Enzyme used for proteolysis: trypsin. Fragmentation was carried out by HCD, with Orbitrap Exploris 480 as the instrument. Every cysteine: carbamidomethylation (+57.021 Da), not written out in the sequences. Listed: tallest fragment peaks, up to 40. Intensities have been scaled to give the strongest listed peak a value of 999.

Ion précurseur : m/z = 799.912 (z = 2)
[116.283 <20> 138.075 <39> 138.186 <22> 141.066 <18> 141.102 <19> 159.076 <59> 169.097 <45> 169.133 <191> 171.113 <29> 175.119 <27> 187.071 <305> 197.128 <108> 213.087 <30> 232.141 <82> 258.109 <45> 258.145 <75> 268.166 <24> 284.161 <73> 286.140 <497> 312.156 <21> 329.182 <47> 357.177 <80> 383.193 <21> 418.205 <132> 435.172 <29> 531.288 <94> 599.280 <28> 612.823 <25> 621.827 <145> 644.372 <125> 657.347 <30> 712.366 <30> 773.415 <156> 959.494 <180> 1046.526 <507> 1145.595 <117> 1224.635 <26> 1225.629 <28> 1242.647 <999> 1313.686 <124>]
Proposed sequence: GEVAPVSWELLGEGR
Assignment confidence: very high
Not ruled out: none
Mods: none; Calculated mass: 1597.8100 Da; Cleavages seen: 12 of 14; Precursor neutral mass: 1597.809 Da
What each peak is:
[116.283 <20>[n/a] 138.075 <39>[n/a] 138.186 <22>[n/a] 141.066 <18>[n/a] 141.102 <19>[int AP-CO] 159.076 <59>[a2] 169.097 <45>[int AP] 169.133 <191>[int PV-CO] 171.113 <29>[int VA] 175.119 <27>[y1] 187.071 <305>[b2] 197.128 <108>[int PV] 213.087 <30>[n/a] 232.141 <82>[y2] 258.109 <45>[n/a] 258.145 <75>[a3] 268.166 <24>[int VAP] 284.161 <73>[int PVS] 286.140 <497>[b3] 312.156 <21>[n/a] 329.182 <47>[a4] 357.177 <80>[b4] 383.193 <21>[n/a] 418.205 <132>[y4] 435.172 <29>[n/a] 531.288 <94>[y5] 599.280 <28>[int PVSWE] 612.823 <25>[y11-H2O^2] 621.827 <145>[y11^2] 644.372 <125>[y6] 657.347 <30>[y12^2] 712.366 <30>[int PVSWEL] 773.415 <156>[y7] 959.494 <180>[y8] 1046.526 <507>[y9] 1145.595 <117>[y10] 1224.635 <26>[y11-H2O] 1225.629 <28>[y11-NH3] 1242.647 <999>[y11] 1313.686 <124>[y12]]